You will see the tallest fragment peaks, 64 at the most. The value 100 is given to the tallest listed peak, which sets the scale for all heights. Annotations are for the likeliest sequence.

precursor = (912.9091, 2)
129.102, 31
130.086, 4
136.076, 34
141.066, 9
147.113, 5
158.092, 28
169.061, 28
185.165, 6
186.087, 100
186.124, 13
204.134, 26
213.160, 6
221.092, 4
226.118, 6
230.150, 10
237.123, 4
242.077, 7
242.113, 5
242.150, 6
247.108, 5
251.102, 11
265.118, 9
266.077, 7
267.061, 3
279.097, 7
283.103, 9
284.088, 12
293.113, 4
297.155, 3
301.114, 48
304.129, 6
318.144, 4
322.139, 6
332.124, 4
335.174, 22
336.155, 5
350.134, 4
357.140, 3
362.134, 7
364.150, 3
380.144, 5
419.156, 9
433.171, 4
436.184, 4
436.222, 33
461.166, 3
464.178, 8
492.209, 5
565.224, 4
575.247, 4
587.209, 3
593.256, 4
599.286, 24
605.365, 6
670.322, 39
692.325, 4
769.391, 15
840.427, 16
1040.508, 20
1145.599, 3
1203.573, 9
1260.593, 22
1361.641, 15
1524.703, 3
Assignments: 147.11 y1 | 204.13 y2 | 335.17 y3 | 436.22 y4 | 599.29 y5 | 670.32 y6 | 769.39 y7 | 840.43 y8 | 1040.51 y10 | 1203.57 y11 | 1260.59 y12 | 1361.64 y13 | 1524.70 y14 | 186.09 b2 | 301.11 b3 | 464.18 b4 | 565.22 b5 | 129.10 y1-H2O | 130.09 y1-NH3 | 186.12 y2-H2O | 318.14 y3-NH3 | 169.06 b2-NH3 | 283.10 b3-H2O | 284.09 b3-NH3 | 158.09 a2 | 436.18 a4 | 221.09 internal GY | 237.12 internal YT-CO | 242.15 internal AAV | 247.11 internal YT-H2O | 251.10 internal DY-CO | 265.12 internal YT | 279.10 internal DY | 293.11 internal YE | 304.13 internal YTG-H2O | 322.14 internal YTG | 336.16 internal AYT | 350.13 internal ADY | 362.13 internal DYT-H2O | 364.15 internal YEA | 380.14 internal DYT | 136.08 Y immonium
Peptide: NADYTGYEAAVAYTMGK (very strong, 99%)
PTMs: none
Elemental formula: C80H117N19O28S
Matched intensity: 85%
Bond coverage: 14 of 16
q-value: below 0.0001
Protein: Major outer membrane protein OmpU (ompU, B6END2)
Residues: 240-256
Taxon: Aliivibrio salmonicida
Observed mass: 1823.804 Da

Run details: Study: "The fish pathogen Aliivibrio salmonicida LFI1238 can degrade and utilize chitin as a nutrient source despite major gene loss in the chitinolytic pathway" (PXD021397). The sample was obtained from Aliivibrio salmonicida LFI1238. The study tests whether the fish pathogen Aliivibrio salmonicida LFI1238 can degrade and use chitin despite gene decay in its chitinolytic pathway. Proteomics was done on cultures grown on beta-chitin as the sole carbon source, split into supernatant, cell pellet and substrate-bound fractions, to detect the chitinase and lytic polysaccharide monooxygenases. Conditions of this sample: strain: LFI1238; medium: minimal medium with 1% beta-chitin as sole carbon source; time: mid-exponential phase. Digestion of the proteins employed trypsin. Instrument = Q Exactive; fragmentation = HCD.